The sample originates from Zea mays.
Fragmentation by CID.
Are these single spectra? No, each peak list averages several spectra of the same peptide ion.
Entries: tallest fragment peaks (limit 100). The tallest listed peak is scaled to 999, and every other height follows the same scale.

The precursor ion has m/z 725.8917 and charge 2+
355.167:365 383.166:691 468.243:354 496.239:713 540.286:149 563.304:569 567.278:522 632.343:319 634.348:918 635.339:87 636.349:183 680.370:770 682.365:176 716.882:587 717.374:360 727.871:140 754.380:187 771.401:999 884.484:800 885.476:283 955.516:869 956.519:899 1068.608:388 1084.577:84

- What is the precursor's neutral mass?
  It is 1449.769 Da, since (m/z − 1.00728) × 2 gives that value.

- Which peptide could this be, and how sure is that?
  STGHIALHATLSSR
Confidence: confident

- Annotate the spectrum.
  355.167 -> a4 | 383.166 -> b4 | 468.243 -> a5 | 496.239 -> b5 | 563.304 -> y5 | 567.278 -> b6 | 634.348 -> y6 | 680.370 -> b7 | 682.365 -> y13²⁺ | 716.882 -> p-H2O²⁺ | 717.374 -> p-NH3²⁺ | 754.380 -> y7-NH3 | 771.401 -> y7 | 884.484 -> y8 | 885.476 -> y8 iso1 | 955.516 -> y9 | 956.519 -> y9 iso1 | 1068.608 -> y10 | 1084.577 -> b11-H2O

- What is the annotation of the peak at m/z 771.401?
  You are looking at y7 at m/z 771.401, which corresponds to the last 7 residues (HATLSSR), charge 1+.

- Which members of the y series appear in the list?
  y5, y6, y7, y8, y9, y10 and y13.

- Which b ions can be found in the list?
  b4, b5, b6 and b7.

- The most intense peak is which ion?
  m/z 771.401 represents y7, namely the last 7 residues (HATLSSR), charge 1+.